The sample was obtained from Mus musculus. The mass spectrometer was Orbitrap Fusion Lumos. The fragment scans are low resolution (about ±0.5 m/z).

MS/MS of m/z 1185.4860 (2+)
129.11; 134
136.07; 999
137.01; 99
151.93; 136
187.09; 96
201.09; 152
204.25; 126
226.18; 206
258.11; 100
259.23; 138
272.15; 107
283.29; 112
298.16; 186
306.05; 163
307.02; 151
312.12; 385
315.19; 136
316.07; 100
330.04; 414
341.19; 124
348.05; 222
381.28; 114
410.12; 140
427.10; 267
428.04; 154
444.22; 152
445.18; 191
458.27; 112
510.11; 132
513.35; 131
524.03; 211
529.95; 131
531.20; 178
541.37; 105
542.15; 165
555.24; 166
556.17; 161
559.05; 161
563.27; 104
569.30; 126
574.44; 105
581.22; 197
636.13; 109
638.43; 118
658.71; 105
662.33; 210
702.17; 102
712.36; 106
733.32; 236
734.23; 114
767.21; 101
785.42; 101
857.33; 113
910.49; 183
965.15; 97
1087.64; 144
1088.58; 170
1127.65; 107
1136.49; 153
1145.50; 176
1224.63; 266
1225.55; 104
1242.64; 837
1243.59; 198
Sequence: EDAEEQTVKPGPEEAMS[Phospho]EEGK [99%]
Formula: C93H149N24O44PS | Monoisotopic mass: 2368.9618 Da | Precursor error: -1.8 ppm | Explained intensity: 33% | Observed mass: 2368.957 Da | Stretches of unproven order: E1-E4, T7-P10, G11-E19, G20-K21
Labelled peaks: y1-H2O at 129.11; y2-NH3 at 187.09; y2 at 204.25; b3-H2O at 298.16; y3-H2O at 315.19; b4-H2O at 427.10; y4-H2O at 444.22; b4 at 445.18; y5-H3PO4 at 531.20; b5 at 574.44; y6-H3PO4 at 662.33; b6 at 702.17; y7-H3PO4 at 733.32; y7-H3PO4 iso1 at 734.23; b7-H2O at 785.42; y10-H3PO4 at 1088.58; b10 at 1127.65; precursor-H3PO4++ at 1136.49; y11-H3PO4 at 1145.50; y12-H3PO4 at 1242.64